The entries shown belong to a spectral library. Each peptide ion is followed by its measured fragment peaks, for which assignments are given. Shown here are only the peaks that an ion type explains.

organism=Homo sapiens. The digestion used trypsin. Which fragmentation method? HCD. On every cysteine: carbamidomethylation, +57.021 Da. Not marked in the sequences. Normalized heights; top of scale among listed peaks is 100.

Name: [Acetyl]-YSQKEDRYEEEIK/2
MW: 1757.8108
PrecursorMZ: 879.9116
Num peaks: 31
129.102 3 y1-H2O
130.086 2 y1-NH3
147.113 7 y1
260.197 8 y2
275.102 3 b2-H2O
389.242 2 y3
403.157 1 b3-H2O
518.286 2 y4
676.791 1 b10-H2O++
677.280 1 b10-NH3++
685.788 1 b10++
741.312 9 b11-H2O++
750.315 7 b11++
775.325 1 b6-H2O
777.385 2 y12++
793.347 2 b6
797.849 2 b12-H2O++
806.857 5 b12++
870.905 100 precursor-H2O++
966.488 3 y7
1081.523 1 y8
1210.562 2 y9
1241.531 2 b9
1352.560 1 b10-H2O
1370.579 1 b10
1481.614 3 b11-H2O
1482.620 3 b11-NH3
1499.614 6 b11
1594.690 1 b12-H2O
1595.716 1 b12-NH3
1612.697 2 b12
Probability correct: 0.99

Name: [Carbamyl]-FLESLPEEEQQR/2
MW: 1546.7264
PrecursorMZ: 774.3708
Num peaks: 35
102.055 8 imm(E)
120.081 9 imm(F)
163.087 14 a1
175.119 4 y1
191.082 33 b1
199.108 2 int(PE-CO)
201.124 2 int(SL)
215.139 5 int(LE-CO)
225.123 2 int(LE-H2O)
227.103 4 int(PE)
231.097 2 int(EE-CO)
241.082 2 int(EE-H2O)
243.134 10 int(LE)
259.092 3 int(EE)
276.171 3 a2
304.165 27 b2
312.155 23 int(LES-H2O)
330.166 4 int(LES)
356.145 2 int(PEE)
431.236 4 y3
433.208 10 b3
458.212 5 y7++
485.187 2 int(PEEE)
502.230 12 b4-H2O
520.240 3 b4
560.279 6 y4
689.322 8 y5
741.304 2 int(PEEEQQ)
818.364 5 y6
897.407 2 y7-H2O
898.391 5 y7-NH3
915.417 100 y7
1028.501 8 y8
1115.533 16 y9
1244.576 8 y10
Probability correct: 0.99

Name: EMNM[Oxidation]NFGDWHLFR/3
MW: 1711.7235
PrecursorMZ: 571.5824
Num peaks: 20
110.072 11 imm(H)
120.081 58 imm(F)
159.092 36 imm(W)
175.119 43 y1
233.096 33 a2
243.081 10 b2-H2O
261.093 7 b2
322.188 66 y2
357.122 71 b3-H2O
371.195 11 y5-NH3++
379.708 17 y5++
435.271 100 y3
437.221 11 y6++
465.734 43 y7++
504.161 36 b4-H2O
596.291 10 y9++
758.414 35 y5
765.273 15 b6-H2O
930.461 48 y7
1077.524 13 y8
Probability correct: 0.99

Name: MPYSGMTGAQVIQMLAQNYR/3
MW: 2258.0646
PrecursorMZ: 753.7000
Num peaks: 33
129.067 5 int(GA)
136.076 4 imm(Y)
175.120 13 y1
185.166 5 int(VI-CO)
200.104 8 int(AQ)
213.161 4 int(VI)
242.151 21 int(IQ)
257.126 7 int(GAQ)
260.107 5 int(QM)
338.185 13 y2
341.221 5 int(QVI)
358.174 6 int(TGAQ)
373.192 7 int(IQM)
392.166 4 b3
435.200 6 y3-NH3
452.228 22 y3
536.217 6 b5
580.287 39 y4
634.296 7 y5-NH3
651.325 100 y5
667.265 7 b6
764.409 74 y6
768.305 7 b7
825.331 20 b8
895.451 65 y7
1006.481 22 y8-NH3
1023.514 90 y8
1105.491 7 b11-H2O
1106.490 7 b11-H2O 13C
1123.496 38 b11
1136.597 27 y9
1235.657 8 y10
1364.646 4 b13
Probability correct: 0.99

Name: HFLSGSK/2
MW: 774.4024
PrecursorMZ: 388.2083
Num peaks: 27
110.071 100 imm(H)
120.081 9 imm(F)
129.102 46 y1-H2O
130.086 28 y1-NH3
147.113 32 y1
173.128 6 int(LS-CO)
201.123 5 int(LS)
216.134 8 y2-H2O
234.145 12 y2
257.139 44 a2
285.134 54 b2
291.166 14 y3
360.188 5 y4-H2O
378.198 31 y4
380.207 20 b3-H2O
398.216 8 b3
467.240 4 b4-H2O
473.270 4 y5-H2O
485.246 2 b4
491.282 43 y5
524.258 4 b5-H2O
542.271 9 b5
601.311 4 a6
611.292 9 b6-H2O
620.339 6 y6-H2O
629.302 13 b6
638.350 72 y6
Probability correct: 0.99